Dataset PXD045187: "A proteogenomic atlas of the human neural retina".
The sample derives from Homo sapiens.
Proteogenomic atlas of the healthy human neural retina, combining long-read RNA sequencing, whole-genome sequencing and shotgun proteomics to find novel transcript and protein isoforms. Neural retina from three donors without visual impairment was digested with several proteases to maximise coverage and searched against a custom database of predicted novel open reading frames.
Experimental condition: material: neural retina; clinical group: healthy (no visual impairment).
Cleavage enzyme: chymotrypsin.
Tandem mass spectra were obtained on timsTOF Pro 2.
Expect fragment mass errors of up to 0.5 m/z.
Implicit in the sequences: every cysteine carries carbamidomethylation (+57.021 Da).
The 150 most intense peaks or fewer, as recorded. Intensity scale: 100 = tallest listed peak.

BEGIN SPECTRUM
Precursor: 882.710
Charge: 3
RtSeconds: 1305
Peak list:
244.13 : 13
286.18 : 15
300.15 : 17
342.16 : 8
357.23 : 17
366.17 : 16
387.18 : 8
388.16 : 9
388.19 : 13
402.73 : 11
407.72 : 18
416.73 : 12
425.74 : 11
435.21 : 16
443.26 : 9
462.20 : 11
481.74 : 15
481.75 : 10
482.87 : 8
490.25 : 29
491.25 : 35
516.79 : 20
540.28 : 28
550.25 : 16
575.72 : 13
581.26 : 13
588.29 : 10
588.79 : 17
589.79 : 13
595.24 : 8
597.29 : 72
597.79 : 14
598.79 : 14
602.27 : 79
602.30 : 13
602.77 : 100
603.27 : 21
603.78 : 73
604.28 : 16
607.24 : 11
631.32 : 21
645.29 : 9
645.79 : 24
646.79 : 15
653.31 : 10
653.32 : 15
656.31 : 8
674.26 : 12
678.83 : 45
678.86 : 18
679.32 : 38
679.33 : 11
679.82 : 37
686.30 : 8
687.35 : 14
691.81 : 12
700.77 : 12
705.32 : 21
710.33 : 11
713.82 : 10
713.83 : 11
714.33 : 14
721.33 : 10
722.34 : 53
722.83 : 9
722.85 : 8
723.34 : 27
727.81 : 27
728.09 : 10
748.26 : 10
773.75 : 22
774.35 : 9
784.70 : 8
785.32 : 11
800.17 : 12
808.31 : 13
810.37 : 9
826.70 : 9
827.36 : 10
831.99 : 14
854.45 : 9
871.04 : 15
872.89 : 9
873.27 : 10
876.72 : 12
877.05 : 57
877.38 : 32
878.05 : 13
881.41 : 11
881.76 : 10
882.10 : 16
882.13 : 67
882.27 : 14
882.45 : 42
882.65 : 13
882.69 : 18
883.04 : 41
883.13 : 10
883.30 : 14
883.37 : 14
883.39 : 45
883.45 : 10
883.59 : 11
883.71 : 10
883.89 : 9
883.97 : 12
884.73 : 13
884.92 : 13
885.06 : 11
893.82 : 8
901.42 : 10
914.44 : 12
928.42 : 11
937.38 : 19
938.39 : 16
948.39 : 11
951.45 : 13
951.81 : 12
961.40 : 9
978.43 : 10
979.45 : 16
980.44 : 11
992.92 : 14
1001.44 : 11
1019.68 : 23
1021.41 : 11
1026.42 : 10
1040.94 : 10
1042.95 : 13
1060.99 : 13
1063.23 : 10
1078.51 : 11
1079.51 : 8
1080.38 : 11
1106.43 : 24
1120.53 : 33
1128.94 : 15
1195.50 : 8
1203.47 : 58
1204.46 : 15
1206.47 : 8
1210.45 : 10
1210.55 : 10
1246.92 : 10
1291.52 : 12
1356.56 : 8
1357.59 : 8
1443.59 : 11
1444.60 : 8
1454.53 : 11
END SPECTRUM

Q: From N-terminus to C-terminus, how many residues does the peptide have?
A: 24 residues in total.

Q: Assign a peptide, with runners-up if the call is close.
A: HITENGPTEVDYSPSDMQDSSLSH
Confidence in the match: 99%
Could also be: none in contention

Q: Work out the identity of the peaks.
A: 443.26 (y4); 645.29 (y6); 1019.68 (y9); 1106.43 (y10); 1203.47 (y11); 602.27 (y11++); 595.24 (b5); 979.45 (b9); 1078.51 (b10); 597.29 (b11++); 1356.56 (b12); 678.83 (b12++); 1443.59 (b13); 722.34 (b13++); 1001.44 (b18++ or y9-H2O); 877.05 (parent-H2O+++); 980.44 (b9 isotope); 1079.51 (b10 isotope); 1204.46 (y11 isotope); 1357.59 (b12 isotope); 1444.60 (b13 isotope)

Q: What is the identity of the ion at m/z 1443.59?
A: The annotation at m/z 1443.59 is b13, which stands for the first 13 residues (HITENGPTEVDYS), charge 1+.

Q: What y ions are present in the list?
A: y4, y6, y9, y10 and y11.

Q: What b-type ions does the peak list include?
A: b5, b9, b10, b11, b12 and b13.